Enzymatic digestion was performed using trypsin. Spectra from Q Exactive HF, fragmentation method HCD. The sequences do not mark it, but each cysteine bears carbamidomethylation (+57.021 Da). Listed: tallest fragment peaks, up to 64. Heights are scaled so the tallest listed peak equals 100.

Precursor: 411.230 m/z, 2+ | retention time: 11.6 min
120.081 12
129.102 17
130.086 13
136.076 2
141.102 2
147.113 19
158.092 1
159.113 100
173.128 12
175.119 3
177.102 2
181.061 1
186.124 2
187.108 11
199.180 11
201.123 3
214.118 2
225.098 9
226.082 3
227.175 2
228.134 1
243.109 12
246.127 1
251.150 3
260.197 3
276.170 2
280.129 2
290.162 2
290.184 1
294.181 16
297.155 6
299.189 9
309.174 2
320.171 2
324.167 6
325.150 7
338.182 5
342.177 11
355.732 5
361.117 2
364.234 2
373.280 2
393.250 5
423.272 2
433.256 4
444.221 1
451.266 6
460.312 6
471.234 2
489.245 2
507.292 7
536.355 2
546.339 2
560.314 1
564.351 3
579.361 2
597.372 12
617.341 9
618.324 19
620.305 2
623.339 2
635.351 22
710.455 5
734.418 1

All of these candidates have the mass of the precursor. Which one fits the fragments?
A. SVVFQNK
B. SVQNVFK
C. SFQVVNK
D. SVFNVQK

Result: B, SVQNVFK.

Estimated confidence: near certain, 99%
Identified fragments:
147.113  y1
294.181  y2
393.250  y3
507.292  y4
635.351  y5
734.418  y6
187.108  b2
129.102  y1-H2O
130.086  y1-NH3
276.170  y2-H2O
618.324  y5-NH3
297.155  b3-H2O
159.113  a2
186.124  int NV-CO
214.118  int NV
228.134  int VQ
243.109  int QN
342.177  int VQN
489.245  int QNVF
120.081  F immonium